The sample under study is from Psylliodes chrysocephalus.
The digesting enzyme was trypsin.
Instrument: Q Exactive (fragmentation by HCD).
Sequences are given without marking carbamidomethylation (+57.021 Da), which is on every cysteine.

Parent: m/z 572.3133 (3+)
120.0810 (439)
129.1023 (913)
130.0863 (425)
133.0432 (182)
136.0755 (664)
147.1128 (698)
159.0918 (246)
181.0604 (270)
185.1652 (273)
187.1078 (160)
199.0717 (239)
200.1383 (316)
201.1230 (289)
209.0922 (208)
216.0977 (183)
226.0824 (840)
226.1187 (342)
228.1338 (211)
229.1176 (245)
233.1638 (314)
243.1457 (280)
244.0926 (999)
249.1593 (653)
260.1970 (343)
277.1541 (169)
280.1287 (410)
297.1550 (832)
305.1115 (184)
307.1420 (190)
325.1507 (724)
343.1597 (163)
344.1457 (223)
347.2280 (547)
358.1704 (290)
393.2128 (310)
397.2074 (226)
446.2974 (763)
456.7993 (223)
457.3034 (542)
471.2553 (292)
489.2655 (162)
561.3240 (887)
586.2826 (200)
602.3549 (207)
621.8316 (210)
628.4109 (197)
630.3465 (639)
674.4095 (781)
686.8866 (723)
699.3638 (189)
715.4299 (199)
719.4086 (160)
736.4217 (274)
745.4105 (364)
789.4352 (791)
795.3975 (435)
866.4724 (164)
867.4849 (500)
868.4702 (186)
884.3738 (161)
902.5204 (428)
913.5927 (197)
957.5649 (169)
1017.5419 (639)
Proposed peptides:
1) ENVLNKDLDLDVSIK, 0.99
Modifications: none
Molecular formula: C74H127N19O27
Calculated mass: 1713.9149 Da
Precursor error: +1.9 ppm
Protein match: Apolipophorin (PSYICH_LOCUS3168, A0A9P0CET2)
Position in protein: 736-750
Order not shown by the fragments: E1-N2, N5-K6
Assigned peaks:
120.0810 (439) n/a
129.1023 (913) y1-H2O
130.0863 (425) y1-NH3
133.0432 (182) n/a
136.0755 (664) n/a
147.1128 (698) y1
159.0918 (246) n/a
181.0604 (270) n/a
185.1652 (273) n/a
187.1078 (160) int. VS
199.0717 (239) n/a
200.1383 (316) int. LN-CO
201.1230 (289) int. SI
209.0922 (208) n/a
216.0977 (183) a2
226.0824 (840) b2-H2O
226.1187 (342) n/a
228.1338 (211) int. LN
229.1176 (245) int. DL
233.1638 (314) n/a
243.1457 (280) int. NK
244.0926 (999) b2
249.1593 (653) n/a
260.1970 (343) y2
277.1541 (169) n/a
280.1287 (410) n/a
297.1550 (832) n/a
305.1115 (184) n/a
307.1420 (190) n/a
325.1507 (724) b3-H2O
343.1597 (163) b3
344.1457 (223) int. DLD
347.2280 (547) y3
358.1704 (290) int. NKD
393.2128 (310) n/a
397.2074 (226) n/a
446.2974 (763) y4
456.7993 (223) n/a
457.3034 (542) n/a
471.2553 (292) int. LNKD
489.2655 (162) n/a
561.3240 (887) y5
586.2826 (200) n/a
602.3549 (207) n/a
621.8316 (210) y11-NH3(2+)
628.4109 (197) n/a
630.3465 (639) y11(2+)
674.4095 (781) y6
686.8866 (723) y12(2+)
699.3638 (189) n/a
715.4299 (199) n/a
719.4086 (160) n/a
736.4217 (274) y13(2+)
745.4105 (364) n/a
789.4352 (791) y7
795.3975 (435) b7-H2O
866.4724 (164) n/a
867.4849 (500) n/a
868.4702 (186) n/a
884.3738 (161) n/a
902.5204 (428) y8
913.5927 (197) n/a
957.5649 (169) n/a
1017.5419 (639) y9